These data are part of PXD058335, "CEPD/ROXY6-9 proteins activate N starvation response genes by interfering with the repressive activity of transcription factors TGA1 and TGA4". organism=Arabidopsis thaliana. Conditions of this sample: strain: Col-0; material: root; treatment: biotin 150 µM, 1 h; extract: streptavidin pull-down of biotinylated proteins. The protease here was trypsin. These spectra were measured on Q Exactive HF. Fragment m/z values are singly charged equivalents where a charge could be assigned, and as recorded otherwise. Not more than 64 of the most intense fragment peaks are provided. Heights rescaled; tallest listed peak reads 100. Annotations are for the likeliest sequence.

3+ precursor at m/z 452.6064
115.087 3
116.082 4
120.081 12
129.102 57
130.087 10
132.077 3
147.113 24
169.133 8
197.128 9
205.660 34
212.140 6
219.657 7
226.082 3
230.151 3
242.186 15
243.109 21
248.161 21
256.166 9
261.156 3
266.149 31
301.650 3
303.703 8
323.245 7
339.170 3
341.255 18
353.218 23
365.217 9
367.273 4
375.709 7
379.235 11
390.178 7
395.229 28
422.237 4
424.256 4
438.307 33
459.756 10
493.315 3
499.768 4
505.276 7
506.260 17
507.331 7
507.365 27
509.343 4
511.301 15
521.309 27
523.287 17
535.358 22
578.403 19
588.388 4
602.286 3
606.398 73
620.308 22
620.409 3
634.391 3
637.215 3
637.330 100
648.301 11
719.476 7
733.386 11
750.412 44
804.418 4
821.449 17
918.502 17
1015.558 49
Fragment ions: y1 +K (147.113), y2 +T (248.161), y3 +F (395.229), y4 +Q (523.287), y5 +N (637.330), y6 +L (750.412), y6++ (375.709), y7 +A (821.449), y8 +P (918.502), y8++ (459.756), y9 +P (1015.558), b2 +LK (242.186), b3 +V (341.255), b4 +P (438.307), b4++ (219.657), b5 +P (535.358), b6 +A (606.398), b6++ (303.703), b7 +L (719.476), y1-H2O (129.102), y1-NH3 (130.087), y2-H2O (230.151), y4-H2O (505.276), y4-NH3 (506.260), y5-NH3 (620.308), y6-NH3 (733.386), y7-NH3 (804.418), y9-NH3++ (499.768), b3-H2O (323.245), b6-H2O (588.388), a5 (507.365), a6 (578.403), int. VP-CO (169.133), int. VP (197.128), int. NQ (243.109), int. PPA (266.149), int. VPPA (365.217), int. PPAL (379.235), int. NQF (390.178), immonium F (120.081)
Best candidate: LKVPPALNQFTK - secure, 99%
Elemental formula: C64H106N16O16 | Calculated monoisotopic mass: 1354.7973 Da | Bonds covered: 10 of 11 | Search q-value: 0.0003 | Order not fixed by the main ion series: L1-K2